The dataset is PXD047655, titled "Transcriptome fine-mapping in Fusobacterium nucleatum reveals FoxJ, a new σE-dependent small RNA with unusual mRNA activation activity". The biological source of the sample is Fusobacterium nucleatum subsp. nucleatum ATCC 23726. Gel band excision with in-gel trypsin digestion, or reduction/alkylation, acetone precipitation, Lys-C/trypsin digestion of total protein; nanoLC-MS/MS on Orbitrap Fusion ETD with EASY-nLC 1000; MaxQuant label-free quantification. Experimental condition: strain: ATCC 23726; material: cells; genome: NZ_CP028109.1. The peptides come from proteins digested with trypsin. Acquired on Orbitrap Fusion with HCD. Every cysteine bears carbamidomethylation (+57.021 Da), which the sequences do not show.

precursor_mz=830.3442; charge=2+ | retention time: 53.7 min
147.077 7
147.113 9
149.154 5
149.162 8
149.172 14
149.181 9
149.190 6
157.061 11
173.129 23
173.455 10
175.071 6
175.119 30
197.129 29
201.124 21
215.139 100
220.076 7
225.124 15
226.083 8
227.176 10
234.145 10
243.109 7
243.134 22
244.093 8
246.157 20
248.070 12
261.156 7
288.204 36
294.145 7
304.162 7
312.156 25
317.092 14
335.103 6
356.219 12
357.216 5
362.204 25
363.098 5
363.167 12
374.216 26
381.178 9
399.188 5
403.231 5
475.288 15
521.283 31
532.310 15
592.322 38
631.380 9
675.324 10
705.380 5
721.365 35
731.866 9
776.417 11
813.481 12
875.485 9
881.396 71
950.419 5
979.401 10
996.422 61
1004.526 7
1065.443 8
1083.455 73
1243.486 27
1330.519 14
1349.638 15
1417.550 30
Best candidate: EISSCSN[Deamidated]CEAFQAR (0.99)
Molecular formula: C65H102N20O27S2 | Calculated monoisotopic mass: 1658.6665 Da | Backbone bonds with an ion: 12 of 13 | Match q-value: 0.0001 | Protein match: Serine--tRNA ligase (serS, Q8RH11) | Residues: 347-360 | Organism: Fusobacterium nucleatum | Order not fixed by the main ion series: E1-I2
Interpreted peaks:
m/z 175.119: y1 +R
m/z 246.157: y2 +A
m/z 374.216: y3 +Q
m/z 521.283: y4 +F
m/z 592.322: y5 +A
m/z 721.365: y6 +E
m/z 881.396: y7 +C
m/z 996.422: y8 +N[Deamidated]
m/z 1083.455: y9 +S
m/z 1243.486: y10 +C
m/z 1330.519: y11 +S
m/z 1417.550: y12 +S
m/z 243.134: b2 +EI
m/z 979.401: y8-NH3
m/z 1065.443: y9-H2O
m/z 225.124: b2-H2O
m/z 312.156: b3-H2O
m/z 399.188: b4-H2O
m/z 215.139: a2
m/z 147.077: internal SS-CO
m/z 157.061: internal SS-H2O
m/z 173.129: internal IS-CO
m/z 175.071: internal SS
m/z 201.124: internal IS
m/z 220.076: internal SC-CO
m/z 248.070: internal SC
m/z 317.092: internal SSC-H2O
m/z 335.103: internal SSC
m/z 363.098: internal CSN[Deamidated]